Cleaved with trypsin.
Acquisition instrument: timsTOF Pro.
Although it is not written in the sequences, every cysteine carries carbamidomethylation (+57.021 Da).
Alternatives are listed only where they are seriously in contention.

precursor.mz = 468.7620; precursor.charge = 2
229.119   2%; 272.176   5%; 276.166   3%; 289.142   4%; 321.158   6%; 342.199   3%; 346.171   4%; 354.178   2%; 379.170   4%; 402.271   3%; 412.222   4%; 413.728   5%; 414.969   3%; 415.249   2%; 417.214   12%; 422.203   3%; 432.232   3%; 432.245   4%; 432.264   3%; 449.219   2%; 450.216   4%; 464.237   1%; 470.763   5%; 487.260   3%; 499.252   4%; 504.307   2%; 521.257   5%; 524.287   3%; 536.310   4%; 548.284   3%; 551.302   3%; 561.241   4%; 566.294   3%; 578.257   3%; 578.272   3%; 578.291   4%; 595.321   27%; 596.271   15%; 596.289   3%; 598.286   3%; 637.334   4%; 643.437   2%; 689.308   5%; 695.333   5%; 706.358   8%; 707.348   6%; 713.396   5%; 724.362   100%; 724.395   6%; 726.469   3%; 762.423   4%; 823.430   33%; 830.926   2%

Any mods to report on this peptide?
None to report.

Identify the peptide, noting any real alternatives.
LVEYREK (prob. 95%)

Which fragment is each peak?
432.264  y3
595.321  y4
724.362  y5
823.430  y6
412.222  y6²⁺
342.199  b3
578.291  y4-NH3
706.358  y5-H2O
707.348  y5-NH3
354.178  y5-NH3²⁺
487.260  b4-H2O
229.119  VE internal
548.284  VEYR internal
578.257  EYRE internal

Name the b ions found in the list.
b3.